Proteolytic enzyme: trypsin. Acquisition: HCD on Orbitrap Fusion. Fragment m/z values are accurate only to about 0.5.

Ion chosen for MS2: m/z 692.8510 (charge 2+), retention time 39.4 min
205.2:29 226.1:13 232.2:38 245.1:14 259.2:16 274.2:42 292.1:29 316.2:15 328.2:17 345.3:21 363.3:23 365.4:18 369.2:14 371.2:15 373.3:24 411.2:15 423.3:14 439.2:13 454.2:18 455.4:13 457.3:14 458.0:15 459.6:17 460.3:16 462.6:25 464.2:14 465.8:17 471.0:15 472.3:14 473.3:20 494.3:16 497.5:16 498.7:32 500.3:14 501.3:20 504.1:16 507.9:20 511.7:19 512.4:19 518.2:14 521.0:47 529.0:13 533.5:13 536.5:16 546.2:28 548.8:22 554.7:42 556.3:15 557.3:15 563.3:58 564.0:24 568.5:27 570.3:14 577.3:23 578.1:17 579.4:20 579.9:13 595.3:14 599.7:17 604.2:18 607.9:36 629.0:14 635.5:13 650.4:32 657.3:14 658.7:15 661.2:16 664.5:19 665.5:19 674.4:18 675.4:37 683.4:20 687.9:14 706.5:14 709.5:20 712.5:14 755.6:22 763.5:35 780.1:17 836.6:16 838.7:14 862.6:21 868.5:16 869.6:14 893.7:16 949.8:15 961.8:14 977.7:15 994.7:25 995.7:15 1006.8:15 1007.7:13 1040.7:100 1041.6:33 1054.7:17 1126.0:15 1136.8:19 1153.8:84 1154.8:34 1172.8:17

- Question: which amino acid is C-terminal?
  Asparagine (N).

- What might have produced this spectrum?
  FGSVGVAHNGNLVN
Reliability: very likely, 95%

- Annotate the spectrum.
  232.2  y2 +VN
345.3  y3 +L
459.6  y4 +N
838.7  y8
994.7  y10 +GV
205.2  b2 +FG
755.6  b8
1040.7  b11 +NGN
521.0  b11++
1153.8  b12 +L
274.2  b3-H2O
373.3  b4-H2O
363.3  a4
995.7  y10 isotope
1041.6  b11 isotope
1154.8  b12 isotope

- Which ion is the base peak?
  The peak at m/z 1040.7 belongs to b11, i.e. the first 11 residues (FGSVGVAHNGN), charge 1+.

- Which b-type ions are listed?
  b2, b8, b11 and b12.